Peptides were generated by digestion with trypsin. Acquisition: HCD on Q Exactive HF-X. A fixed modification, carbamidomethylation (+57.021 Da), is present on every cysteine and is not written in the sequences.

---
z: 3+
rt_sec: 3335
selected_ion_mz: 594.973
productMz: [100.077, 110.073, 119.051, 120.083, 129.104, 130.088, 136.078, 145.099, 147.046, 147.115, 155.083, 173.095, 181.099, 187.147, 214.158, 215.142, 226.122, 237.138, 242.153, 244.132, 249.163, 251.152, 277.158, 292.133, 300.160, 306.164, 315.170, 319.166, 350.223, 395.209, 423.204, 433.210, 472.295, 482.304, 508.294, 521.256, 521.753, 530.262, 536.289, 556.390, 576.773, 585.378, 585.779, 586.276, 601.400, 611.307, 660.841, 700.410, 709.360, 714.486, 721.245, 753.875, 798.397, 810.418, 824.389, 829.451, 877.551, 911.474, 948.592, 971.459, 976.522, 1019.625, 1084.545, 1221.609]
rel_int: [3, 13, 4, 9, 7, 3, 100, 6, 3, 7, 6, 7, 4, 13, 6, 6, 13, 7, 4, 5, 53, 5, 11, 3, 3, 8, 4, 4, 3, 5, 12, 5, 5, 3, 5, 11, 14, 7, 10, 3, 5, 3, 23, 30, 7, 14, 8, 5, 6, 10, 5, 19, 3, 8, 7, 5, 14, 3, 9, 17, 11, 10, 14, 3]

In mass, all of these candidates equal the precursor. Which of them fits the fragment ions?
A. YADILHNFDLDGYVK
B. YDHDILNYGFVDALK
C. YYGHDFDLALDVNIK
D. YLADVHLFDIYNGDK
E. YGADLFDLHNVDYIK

Answer: D
Matches (b and y ions) = 3 for A, 2 for B, 2 for C, 13 for D and 3 for E.

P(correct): 0.90
Fragment ions:
136.08  imm. Y
249.16  a2
753.88  y13++
971.46  y8
611.31  y10++
1084.55  y9
110.07  imm. H
423.20  internal ADVH
277.16  b2
120.08  imm. F
660.84  y11++
810.42  y14++
147.12  y1
237.14  internal VH
129.10  y1-H2O
824.39  y7
709.36  y6
433.21  y4
244.13  y2-H2O
251.15  internal HL
319.17  y3
130.09  y1-NH3
300.16  internal LAD
1221.61  y10
350.22  internal VHL